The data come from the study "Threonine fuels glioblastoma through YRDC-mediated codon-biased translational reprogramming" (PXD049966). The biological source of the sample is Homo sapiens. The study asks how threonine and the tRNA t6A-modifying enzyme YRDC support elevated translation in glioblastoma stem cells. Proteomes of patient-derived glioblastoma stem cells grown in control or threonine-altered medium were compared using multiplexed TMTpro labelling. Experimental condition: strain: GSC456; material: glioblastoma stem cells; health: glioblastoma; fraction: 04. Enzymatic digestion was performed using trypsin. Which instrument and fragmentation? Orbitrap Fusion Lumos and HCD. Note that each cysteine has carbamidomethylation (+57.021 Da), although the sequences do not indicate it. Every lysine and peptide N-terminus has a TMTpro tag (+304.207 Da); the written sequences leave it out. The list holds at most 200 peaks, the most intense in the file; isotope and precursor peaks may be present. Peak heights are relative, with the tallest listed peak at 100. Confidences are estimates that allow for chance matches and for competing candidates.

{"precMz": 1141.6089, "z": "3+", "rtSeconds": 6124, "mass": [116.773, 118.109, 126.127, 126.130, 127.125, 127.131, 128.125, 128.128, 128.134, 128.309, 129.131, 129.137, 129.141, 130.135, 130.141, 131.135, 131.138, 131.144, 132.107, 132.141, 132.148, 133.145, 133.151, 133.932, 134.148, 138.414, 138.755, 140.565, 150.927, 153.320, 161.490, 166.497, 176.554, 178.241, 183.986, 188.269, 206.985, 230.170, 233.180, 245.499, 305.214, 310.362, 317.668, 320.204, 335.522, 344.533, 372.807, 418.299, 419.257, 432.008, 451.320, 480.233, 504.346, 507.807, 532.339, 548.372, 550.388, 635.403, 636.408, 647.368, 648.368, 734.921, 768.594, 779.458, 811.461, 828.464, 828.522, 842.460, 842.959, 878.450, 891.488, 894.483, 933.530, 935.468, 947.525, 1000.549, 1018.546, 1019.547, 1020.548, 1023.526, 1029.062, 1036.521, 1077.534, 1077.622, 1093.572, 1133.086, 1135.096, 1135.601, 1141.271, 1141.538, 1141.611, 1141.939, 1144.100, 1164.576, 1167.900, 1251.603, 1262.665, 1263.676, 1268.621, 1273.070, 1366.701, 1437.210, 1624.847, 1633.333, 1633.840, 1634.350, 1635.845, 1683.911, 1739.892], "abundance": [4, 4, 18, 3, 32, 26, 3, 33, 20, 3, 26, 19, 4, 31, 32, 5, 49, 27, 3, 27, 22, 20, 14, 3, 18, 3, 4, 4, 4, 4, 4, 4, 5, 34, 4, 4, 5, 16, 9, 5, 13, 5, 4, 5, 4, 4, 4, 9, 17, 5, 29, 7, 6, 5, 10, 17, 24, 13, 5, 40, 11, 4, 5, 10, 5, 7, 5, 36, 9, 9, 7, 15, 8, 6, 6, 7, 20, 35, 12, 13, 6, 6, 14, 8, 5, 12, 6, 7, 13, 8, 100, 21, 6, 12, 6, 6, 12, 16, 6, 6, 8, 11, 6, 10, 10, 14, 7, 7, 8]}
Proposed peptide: NICWGTQSKPLYETIEDNDVK (confidence 99%)
Modifications: only the fixed ones; Share of listed intensity explained: 62%; Bonds covered: 17 of 20; Taxon: Homo sapiens; Measured neutral mass: 3421.805 Da
Fragment assignments: 126.13: reporter ion, 126.13: reporter ion, 127.13: reporter ion, 127.13: reporter ion, 128.13: reporter ion, 128.13: reporter ion, 128.13: reporter ion, 129.13: reporter ion, 129.14: reporter ion, 129.14: reporter ion, 130.14: reporter ion, 130.14: reporter ion, 131.14: reporter ion, 131.14: reporter ion, 131.14: reporter ion, 132.14: reporter ion, 132.15: reporter ion, 133.15: reporter ion, 133.15: reporter ion, 134.15: reporter ion, 305.21: whole tag, 419.26: b(1), 451.32: y(1), 504.35: a(2), 532.34: b(2), 550.39: y(2), 779.46: y(4), 842.46: b(9)(2+), 842.96: b(9)(2+) isotope, 878.45: b(4), 894.48: y(5), 935.47: b(5), 947.53: b(11)(2+), 1023.53: y(6), 1029.06: b(12)(2+), 1036.52: b(6), 1093.57: b(13)(2+), 1135.10: b(14)-18(2+), 1135.60: b(14)-18(2+) isotope, 1141.61: parent(3+), 1141.94: parent(3+) isotope, 1144.10: b(14)(2+), 1164.58: b(7), 1251.60: b(8), 1366.70: y(9), 1437.21: b(19)(2+), 1624.85: y(11)-18, 1683.91: b(9), 1739.89: y(12)